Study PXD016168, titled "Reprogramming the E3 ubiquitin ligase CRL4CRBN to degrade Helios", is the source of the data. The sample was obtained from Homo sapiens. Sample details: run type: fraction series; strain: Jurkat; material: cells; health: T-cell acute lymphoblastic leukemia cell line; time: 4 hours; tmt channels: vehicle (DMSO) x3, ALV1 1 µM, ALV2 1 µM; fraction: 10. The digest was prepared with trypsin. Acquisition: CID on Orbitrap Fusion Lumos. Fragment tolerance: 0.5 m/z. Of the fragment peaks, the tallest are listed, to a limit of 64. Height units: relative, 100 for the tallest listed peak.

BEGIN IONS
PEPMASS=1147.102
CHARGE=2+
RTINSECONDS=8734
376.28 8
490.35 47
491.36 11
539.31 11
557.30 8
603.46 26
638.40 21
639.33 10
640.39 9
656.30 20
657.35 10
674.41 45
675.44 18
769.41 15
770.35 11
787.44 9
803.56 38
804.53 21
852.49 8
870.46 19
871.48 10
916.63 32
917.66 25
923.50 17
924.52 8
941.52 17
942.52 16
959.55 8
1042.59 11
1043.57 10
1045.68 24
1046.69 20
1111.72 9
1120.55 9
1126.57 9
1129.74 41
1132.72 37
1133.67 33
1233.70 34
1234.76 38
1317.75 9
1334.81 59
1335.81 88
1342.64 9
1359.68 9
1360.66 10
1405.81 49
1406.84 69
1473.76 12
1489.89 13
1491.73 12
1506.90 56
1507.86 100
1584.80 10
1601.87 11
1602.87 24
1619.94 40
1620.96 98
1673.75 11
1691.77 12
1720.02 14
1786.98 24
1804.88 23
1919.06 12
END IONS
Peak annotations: 376.28 = y1 +K(+229.16), 490.35 = y2 +N, 603.46 = y3 +I, 803.56 = y5 +EA, 916.63 = y6 +L, 1045.68 = y7 +E, 1132.72 = y8 +S, 1233.70 = y9 +T, 1334.81 = y10 +T, 1405.81 = y11 +A, 1506.90 = y12 +T, 1619.94 = y13 +L, 787.44 = b8, 959.55 = b10 +TA, 1317.75 = y10-NH3, 1489.89 = y12-NH3, 557.30 = b6-H2O, 656.30 = b7-H2O, 769.41 = b8-H2O, 870.46 = b9-H2O, 941.52 = b10-H2O, 1042.59 = b11-H2O, 1359.68 = b14-H2O, 674.41 = b7 or y4, 1601.87 = b16-H2O or y13-H2O, 491.36 = y2 M+1, 657.35 = b7-H2O M+1, 804.53 = y5 M+1, 871.48 = b9-H2O M+1, 1046.69 = y7 M+1, 1133.67 = y8 M+1
Ranking:
#1 ETEGGTVLTATTSELEAINK(+229.16) (confidence 99%)
Formula: C94[13C]4H166N23[15N]O38
Calculated monoisotopic mass: 2292.1899 Da
Share of listed intensity explained: 48%
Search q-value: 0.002